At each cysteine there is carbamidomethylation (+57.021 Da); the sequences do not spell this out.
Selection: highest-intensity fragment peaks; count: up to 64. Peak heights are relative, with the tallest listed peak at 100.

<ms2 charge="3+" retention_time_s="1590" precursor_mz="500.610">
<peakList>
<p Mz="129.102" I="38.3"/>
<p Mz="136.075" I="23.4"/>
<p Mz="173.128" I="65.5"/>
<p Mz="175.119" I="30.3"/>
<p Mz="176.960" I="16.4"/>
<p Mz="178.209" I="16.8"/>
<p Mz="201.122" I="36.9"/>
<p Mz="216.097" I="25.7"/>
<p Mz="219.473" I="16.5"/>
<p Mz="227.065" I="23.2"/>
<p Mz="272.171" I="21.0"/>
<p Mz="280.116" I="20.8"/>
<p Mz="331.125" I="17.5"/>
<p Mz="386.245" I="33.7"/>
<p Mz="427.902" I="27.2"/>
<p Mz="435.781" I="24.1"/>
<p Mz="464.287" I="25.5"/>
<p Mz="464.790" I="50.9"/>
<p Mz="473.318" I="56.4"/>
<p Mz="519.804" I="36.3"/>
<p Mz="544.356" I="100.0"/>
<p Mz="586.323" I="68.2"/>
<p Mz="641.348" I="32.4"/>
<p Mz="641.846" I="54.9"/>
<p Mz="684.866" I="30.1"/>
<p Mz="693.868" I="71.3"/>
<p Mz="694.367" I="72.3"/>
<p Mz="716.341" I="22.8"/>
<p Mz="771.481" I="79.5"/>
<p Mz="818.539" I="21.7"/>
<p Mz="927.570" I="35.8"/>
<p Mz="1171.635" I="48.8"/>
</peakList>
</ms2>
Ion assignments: {"175.12": "y1", "473.32": "y4", "544.36": "y5", "771.48": "y7", "386.25": "y7++", "435.78": "y8++", "927.57": "y9", "464.29": "y9++", "1171.64": "y11", "586.32": "y11++", "693.87": "y13++", "201.12": "b2", "519.80": "y10-H2O++", "641.35": "y12-H2O++", "641.85": "y12-NH3++", "684.87": "y13-H2O++", "173.13": "a2", "216.10": "internal SQ", "331.13": "internal SQD", "694.37": "y13++ M+1"}
Potential peptides:
  LSQDEGVNLAGIKR (prob. 99%)
Mods: none; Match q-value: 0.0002; Protein: Transcriptional regulator, MerR family protein (MSMEG_0713, A0QQD1); Residues: 63-76; Organism: Mycolicibacterium smegmatis; Measured neutral mass: 1498.808 Da

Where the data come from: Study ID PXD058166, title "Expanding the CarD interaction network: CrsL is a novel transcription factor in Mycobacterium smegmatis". In terms of species, the sample is from Mycolicibacterium smegmatis. The sample: material: cells; genotype: wild type (untagged); time: stationary phase (24 h); medium: Middlebrook 7H9 with 0.2% glycerol and 0.05% Tween 80; extract: anti-FLAG immunoprecipitation eluate. Protein digestion was performed with trypsin. Instrument and fragmentation method: Orbitrap Fusion Lumos, HCD.